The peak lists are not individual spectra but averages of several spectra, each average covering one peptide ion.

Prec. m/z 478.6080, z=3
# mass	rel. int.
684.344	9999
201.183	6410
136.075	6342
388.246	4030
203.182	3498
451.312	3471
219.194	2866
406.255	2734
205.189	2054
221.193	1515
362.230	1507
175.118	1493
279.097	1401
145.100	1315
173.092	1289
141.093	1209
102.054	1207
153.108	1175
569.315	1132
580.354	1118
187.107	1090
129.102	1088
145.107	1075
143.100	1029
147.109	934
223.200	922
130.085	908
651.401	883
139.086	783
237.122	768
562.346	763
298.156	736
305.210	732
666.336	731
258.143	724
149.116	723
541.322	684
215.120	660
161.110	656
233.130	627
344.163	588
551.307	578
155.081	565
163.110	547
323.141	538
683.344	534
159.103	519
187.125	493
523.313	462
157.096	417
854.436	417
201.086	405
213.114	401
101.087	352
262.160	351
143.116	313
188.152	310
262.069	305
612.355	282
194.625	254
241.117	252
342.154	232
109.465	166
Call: [+304.2054]-TYDVAEK[+304.2054] (high, 99%)
Modifications: an iTRAQ 8-plex tag on the N-terminus and an iTRAQ 8-plex tag on K7
Calculated monoisotopic mass: 1432.8023 Da
Identified fragments:
  684.344 b3+
  136.075 Imm-Y
  451.312 y1+
  406.255 b1+
  102.054 Imm-E
  569.315 b2+
  580.354 y2+
  562.346 y2-H2O+
  305.210 intact tag
  666.336 b3-H2O+
  541.322 a2+
  551.307 b2-H2O+

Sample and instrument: Sample source (organism): Arabidopsis thaliana. Fragmentation by HCD.